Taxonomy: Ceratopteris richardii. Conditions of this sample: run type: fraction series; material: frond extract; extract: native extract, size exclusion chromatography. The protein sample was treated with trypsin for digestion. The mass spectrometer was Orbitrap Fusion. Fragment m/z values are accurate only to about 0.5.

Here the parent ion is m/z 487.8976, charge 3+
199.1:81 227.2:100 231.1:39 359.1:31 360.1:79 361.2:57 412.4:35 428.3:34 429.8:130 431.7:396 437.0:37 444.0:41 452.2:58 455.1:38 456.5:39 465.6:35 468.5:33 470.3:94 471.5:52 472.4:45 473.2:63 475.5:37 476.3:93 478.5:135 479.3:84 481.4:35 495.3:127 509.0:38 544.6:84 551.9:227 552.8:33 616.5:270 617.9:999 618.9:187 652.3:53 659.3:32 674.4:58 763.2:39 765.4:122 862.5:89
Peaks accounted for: y3 = 359.1; y5 = 659.3; y7++ = 429.8; y8++ = 495.3; y9++ = 551.9; y10++ = 616.5; b2 = 231.1; b3 = 360.1; b4 = 473.2
Candidate sequences:
1. DDEIMAQHYAIR (confidence 99%)
PTMs: none; Error: -0.6 ppm; Matched intensity: 23%; Cleavages seen: 6 of 11; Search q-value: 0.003; Source protein: Ubiquitin thioesterase (KP509_39G058900, A0A8T2Q1W9); Location: 13-24; Precursor neutral mass: 1460.671 Da; Order not shown by the fragments: A6-Q7, H8-Y9, A10-R12